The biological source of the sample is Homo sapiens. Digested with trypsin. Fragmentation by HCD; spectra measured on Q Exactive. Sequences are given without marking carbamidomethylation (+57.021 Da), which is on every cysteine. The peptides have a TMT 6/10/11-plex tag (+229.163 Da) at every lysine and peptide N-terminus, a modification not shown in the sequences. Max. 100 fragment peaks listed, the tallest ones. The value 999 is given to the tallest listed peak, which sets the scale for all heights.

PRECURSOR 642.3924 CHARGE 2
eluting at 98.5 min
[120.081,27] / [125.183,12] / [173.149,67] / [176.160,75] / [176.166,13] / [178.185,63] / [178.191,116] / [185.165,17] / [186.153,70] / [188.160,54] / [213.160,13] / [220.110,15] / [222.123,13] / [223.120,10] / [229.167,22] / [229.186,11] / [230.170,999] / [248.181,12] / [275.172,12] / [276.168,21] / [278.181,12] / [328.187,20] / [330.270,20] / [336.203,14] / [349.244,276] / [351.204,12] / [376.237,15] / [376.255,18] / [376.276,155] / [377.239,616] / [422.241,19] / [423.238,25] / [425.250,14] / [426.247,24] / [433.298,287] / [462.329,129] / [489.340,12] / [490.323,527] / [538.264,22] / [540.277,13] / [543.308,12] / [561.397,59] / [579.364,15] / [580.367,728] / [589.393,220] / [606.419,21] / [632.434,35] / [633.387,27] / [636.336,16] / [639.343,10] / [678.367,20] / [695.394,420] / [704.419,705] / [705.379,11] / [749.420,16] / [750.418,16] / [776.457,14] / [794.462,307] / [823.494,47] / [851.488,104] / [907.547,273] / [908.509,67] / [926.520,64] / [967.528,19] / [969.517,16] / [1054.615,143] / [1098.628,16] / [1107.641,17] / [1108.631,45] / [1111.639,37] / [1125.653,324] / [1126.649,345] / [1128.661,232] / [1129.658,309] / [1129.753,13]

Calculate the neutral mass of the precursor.
The expression (m/z − 1.00728) × 2 evaluates to 1282.770 Da.

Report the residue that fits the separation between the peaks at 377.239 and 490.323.
That is a gap of 113.084, so it matches leucine or isoleucine (L/I) (residue mass 113.084).

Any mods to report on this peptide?
No reportable modification.

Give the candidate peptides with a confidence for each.
1. FLVDFGK (confidence 99%)

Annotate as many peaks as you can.
- 376.276: y1
- 433.298: y2
- 580.367: y3
- 695.394: y4
- 794.462: y5
- 907.547: y6
- 377.239: b1
- 490.323: b2
- 589.393: b3
- 704.419: b4
- 851.488: b5
- 908.509: b6
- 678.367: y4-NH3
- 776.457: y5-H2O
- 349.244: a1
- 462.329: a2
- 561.397: a3
- 823.494: a5
- 633.387: p-H2O(2+)
- 185.165: LV-CO internal
- 213.160: LV internal
- 328.187: LVD internal
- 120.081: Imm-F
- 230.170: whole tag